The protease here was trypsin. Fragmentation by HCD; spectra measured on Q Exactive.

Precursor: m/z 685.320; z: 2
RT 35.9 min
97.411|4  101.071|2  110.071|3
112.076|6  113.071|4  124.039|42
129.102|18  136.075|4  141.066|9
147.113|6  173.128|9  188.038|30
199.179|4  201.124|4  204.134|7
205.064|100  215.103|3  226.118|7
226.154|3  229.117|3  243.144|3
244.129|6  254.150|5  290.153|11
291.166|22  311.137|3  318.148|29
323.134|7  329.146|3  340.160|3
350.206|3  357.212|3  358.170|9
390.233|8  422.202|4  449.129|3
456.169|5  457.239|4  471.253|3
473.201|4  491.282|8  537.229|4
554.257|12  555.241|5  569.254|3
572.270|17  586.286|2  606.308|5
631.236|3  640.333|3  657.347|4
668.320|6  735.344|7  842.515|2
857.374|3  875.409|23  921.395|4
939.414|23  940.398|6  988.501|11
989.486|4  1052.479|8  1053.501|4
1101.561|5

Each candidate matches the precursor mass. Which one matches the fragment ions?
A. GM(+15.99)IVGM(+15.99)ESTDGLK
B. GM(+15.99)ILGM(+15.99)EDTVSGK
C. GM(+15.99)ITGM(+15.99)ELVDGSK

B (GM(+15.99)ILGM(+15.99)EDTVSGK). Tally of matched b and y ions: 4 for A, 11 for B and 5 for C.

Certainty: 99%
Fragment annotation: y1 at 147.113; y2 at 204.134; y3 at 291.166; y4 at 390.233; y5 at 491.282; y6 at 606.308; y7 at 735.344; y9 at 939.414; y10 at 1052.479; b2 at 205.064; b3 at 318.148; y1-H2O at 129.102; y9-CH4SO at 875.409; y9-H2O at 921.395; b2-CH4SO at 141.066; b3-CH4SO at 254.150; a3 at 290.153; internal TV-CO at 173.128; internal TV at 201.124; internal VSG-H2O at 226.118; internal VSG at 244.129; internal GM(+15.99)ED at 449.129